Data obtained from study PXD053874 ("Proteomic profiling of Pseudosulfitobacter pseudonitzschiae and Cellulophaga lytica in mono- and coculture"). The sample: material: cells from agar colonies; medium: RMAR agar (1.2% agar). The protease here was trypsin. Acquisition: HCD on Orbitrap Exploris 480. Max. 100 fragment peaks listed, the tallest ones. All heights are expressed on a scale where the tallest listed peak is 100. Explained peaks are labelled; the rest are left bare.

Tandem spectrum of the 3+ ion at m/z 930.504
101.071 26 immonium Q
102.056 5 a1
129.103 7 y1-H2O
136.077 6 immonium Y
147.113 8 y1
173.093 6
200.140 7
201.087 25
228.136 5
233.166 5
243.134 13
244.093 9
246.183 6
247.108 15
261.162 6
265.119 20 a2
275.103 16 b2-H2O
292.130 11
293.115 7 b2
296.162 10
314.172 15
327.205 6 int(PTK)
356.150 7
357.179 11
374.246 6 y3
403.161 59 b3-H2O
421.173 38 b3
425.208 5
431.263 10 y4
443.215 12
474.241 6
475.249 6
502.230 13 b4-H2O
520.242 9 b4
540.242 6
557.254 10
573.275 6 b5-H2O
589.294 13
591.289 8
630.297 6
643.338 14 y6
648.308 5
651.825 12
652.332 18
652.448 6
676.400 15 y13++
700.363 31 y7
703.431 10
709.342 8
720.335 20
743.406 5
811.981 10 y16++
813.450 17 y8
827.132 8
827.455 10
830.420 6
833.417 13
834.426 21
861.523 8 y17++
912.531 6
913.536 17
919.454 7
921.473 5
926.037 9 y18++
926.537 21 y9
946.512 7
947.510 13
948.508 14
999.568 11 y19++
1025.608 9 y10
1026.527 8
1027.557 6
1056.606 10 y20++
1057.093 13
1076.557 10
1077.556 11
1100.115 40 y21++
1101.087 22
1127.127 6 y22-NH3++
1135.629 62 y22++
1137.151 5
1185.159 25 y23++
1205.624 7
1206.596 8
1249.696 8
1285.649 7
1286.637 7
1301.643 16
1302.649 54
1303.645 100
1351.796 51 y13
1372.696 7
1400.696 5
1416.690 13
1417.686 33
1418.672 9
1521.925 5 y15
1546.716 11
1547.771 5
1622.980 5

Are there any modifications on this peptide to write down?
No, none.

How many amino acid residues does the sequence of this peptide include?
Peptide length = 26 residues.

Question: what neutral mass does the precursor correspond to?
The value is 2788.490 Da, the product of (m/z − 1.00728) and 3.

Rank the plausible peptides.
EYQVASNFEVTGIPTKVIIGPDGNIK (0.90)
Likely co-fragmented peptide: EALENPEELLMNNDVK (2+, m/z 929.45): b2 201.087, y2 246.183, b3 314.172, b4 443.215, y4 475.249, y5 589.294, y6 720.335, y7 833.417, y8 946.512, y11 1301.643